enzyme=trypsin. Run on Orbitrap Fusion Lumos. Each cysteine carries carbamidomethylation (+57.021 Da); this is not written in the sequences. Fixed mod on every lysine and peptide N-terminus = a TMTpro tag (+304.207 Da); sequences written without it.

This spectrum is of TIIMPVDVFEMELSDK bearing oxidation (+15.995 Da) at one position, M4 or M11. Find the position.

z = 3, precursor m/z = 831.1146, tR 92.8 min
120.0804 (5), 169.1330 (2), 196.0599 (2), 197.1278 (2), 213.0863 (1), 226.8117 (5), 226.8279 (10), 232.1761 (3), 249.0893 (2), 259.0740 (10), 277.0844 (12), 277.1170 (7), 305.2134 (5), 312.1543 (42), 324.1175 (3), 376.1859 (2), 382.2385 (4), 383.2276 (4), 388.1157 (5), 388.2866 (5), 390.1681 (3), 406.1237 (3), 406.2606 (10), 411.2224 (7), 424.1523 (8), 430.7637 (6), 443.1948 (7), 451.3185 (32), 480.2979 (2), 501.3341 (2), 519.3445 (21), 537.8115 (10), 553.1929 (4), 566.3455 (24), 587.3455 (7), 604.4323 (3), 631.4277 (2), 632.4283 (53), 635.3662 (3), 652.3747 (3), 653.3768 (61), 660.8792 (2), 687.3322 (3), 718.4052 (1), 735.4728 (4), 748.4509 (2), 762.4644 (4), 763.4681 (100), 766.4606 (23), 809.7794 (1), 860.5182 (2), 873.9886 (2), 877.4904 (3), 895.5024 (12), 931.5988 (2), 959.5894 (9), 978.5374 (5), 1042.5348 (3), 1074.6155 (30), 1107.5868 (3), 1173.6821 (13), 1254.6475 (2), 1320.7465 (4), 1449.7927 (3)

b4+ at 763.4681, b7+ at 1074.6155 and b8+ at 1173.6821 will fit M11 but will not fit M4. M11 is the modified position, so the peptide reads TIIMPVDVFEM(ox)ELSDK.

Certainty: very high
Explained peaks: 120.08: imm F; 169.13: PV-CO internal; 197.13: PV internal; 249.09: EM(ox)-CO internal; 259.07: EM(ox)-H2O internal; 277.08: EM(ox) internal; 277.12: FE internal; 305.21: cleaved tag; 312.15: PVD internal; 376.19: VFE internal; 388.12: EM(ox)E-H2O internal; 390.17: M(ox)EL internal; 406.12: EM(ox)E internal; 406.26: b1+; 411.22: PVDV internal; 424.15: FEM(ox) internal; 443.19: MPVD internal; 451.32: y1+; 501.33: b2-H2O+; 519.34: b2+; 553.19: FEM(ox)E internal; 566.35: y2+; 604.43: a3+; 632.43: b3+; 635.37: y3-H2O+; 653.38: y3+; 687.33: PVDVFE internal; 735.47: a4+; 748.45: y4-H2O+; 763.47: b4+; 766.46: y4+; 809.78: parent-CH4SO+++; 860.52: b5+; 877.49: y5-H2O+; 895.50: y5+; 931.60: a6+; 959.59: b6+; 978.54: y6-CH4SO+; 1042.53: y6+; 1074.62: b7+; 1107.59: y7-CH4SO+; 1173.68: b8+; 1254.65: y8-CH4SO+; 1320.75: b9+; 1449.79: b10+